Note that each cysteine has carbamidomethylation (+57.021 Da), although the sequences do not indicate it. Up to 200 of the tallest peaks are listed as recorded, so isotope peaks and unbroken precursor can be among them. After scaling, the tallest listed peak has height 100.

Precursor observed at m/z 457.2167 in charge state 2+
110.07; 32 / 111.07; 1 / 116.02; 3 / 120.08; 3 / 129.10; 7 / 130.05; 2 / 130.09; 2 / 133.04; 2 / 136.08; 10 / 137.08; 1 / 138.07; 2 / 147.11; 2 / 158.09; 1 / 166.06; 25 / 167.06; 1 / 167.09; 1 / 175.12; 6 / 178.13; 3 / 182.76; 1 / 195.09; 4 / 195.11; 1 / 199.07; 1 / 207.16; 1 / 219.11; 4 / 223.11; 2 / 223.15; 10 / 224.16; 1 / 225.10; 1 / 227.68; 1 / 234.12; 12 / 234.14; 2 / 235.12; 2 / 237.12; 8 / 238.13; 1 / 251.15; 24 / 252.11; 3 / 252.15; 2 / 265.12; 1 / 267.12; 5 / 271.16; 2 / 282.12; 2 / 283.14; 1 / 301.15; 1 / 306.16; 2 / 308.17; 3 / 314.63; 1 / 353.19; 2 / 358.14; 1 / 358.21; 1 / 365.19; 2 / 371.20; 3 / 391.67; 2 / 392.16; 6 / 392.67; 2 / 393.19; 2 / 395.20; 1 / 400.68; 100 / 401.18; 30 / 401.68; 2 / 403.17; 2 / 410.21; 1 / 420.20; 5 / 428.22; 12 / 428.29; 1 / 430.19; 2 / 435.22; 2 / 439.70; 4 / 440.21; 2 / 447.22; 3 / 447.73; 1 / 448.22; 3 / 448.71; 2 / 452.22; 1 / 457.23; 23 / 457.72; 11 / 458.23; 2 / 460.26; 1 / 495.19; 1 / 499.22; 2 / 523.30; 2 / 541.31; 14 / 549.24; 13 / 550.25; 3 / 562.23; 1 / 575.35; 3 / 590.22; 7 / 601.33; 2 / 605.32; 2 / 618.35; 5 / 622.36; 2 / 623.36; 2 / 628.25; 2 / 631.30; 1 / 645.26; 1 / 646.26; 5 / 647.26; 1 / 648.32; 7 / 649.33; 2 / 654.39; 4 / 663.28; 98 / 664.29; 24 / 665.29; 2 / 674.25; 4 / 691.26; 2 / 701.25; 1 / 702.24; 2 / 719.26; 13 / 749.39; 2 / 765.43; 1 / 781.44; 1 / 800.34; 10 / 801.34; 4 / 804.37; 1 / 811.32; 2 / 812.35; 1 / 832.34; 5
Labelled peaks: 110.07 is Imm-H | 111.07 is Imm-H 13C | 158.09 is y1-NH3 | 175.12 is y1 | 223.15 is a2 | 224.16 is a2 13C | 251.15 is b2 | 252.11 is HN internal | 252.15 is b2 13C | 306.16 is y2 | 365.19 is b3 | 391.67 is y6-H2O(2+) | 392.16 is y6-NH3(2+) | 392.67 is y6-NH3(2+) 13C | 400.68 is y6(2+) | 401.18 is y6(2+) 13C | 401.68 is y6(2+) 13C2 | 403.17 is y3-NH3 | 420.20 is y3 | 448.71 is prec-NH3(2+) | 495.19 is HNEN internal | 549.24 is y4 | 550.25 is y4 13C | 646.26 is y5-NH3 | 647.26 is y5-NH3 13C | 663.28 is y5 | 664.29 is y5 13C | 665.29 is y5 13C2 | 800.34 is y6 | 801.34 is y6 13C
Candidate: IHNENMR
How sure: near certain, 99%
Lower-ranked matches: n/a
Molecular formula: C36H60N14O12S; Explained intensity: 57%; Protein's organism: Homo sapiens; Neutral mass: 912.419 Da; Stretches of unproven order: none

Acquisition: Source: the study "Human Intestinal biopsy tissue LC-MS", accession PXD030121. Organism(s): Homo sapiens. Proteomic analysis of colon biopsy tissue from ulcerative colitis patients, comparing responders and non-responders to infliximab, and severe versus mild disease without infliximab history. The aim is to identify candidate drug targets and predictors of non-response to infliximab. Conditions of this sample: material: colon biopsy tissue; clinical group: severe ulcerative colitis; treatment: none (no infliximab history). Proteins were cut into peptides with trypsin. Instrument: Orbitrap Exploris 480; fragmentation: HCD.